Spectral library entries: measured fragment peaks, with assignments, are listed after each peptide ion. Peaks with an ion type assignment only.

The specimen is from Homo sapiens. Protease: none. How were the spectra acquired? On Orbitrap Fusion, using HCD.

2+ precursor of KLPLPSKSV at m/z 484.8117
84.080 [100] (imm K-NH3)
517.299 [92] (y5)
727.436 [85] (y7)
313.187 [50] (PSK internal)
86.096 [36] (imm L/I)
242.186 [24] (b2)
840.520 [14] (y8)
224.176 [14] (b2-H2O)
333.214 [14] (y3)
364.221 [13] (y7(2+))
205.118 [12] (y2)
420.247 [9] (y4)
523.326 [9] (PLPSK internal)
400.220 [8] (PSKS internal)
610.355 [8] (PLPSKS internal)
101.107 [8] (a1)
499.288 [8] (y5-H2O)
630.381 [7] (y6)
426.271 [6] (b8(2+))
118.086 [6] (y1)
764.502 [5] (b7)
225.160 [5] (b2-NH3)
709.428 [4] (y7-H2O)
Probability correct: 99%

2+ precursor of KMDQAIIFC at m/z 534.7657
120.082 [100] (imm F)
800.441 [81] (b7)
86.097 [75] (imm L/I)
269.098 [42] (y2)
687.355 [38] (b6)
84.081 [34] (imm K-NH3)
474.259 [11] (b8(2+))
574.270 [10] (b5)
233.167 [10] (IF-CO internal)
261.162 [8] (IF internal)
84.045 [8] (imm Q-NH3)
400.724 [8] (b7(2+))
315.133 [6] (DQA internal)
382.182 [6] (y3)
947.510 [5] (b8)
446.174 [4] (MDQA internal)
659.360 [4] (a6)
101.072 [4] (imm Q)
122.028 [4] (y1)
772.444 [4] (a7)
670.330 [4] (b6-NH3)
244.094 [3] (DQ internal)
157.135 [3] (AI-CO internal)
557.246 [3] (b5-NH3)
428.218 [3] (DQAI internal)
503.232 [3] (b4)
783.417 [2] (b7-NH3)
185.130 [2] (AI internal)
199.182 [2] (II-CO internal)
375.172 [2] (b3)
227.177 [2] (II internal)
Probability correct: 99%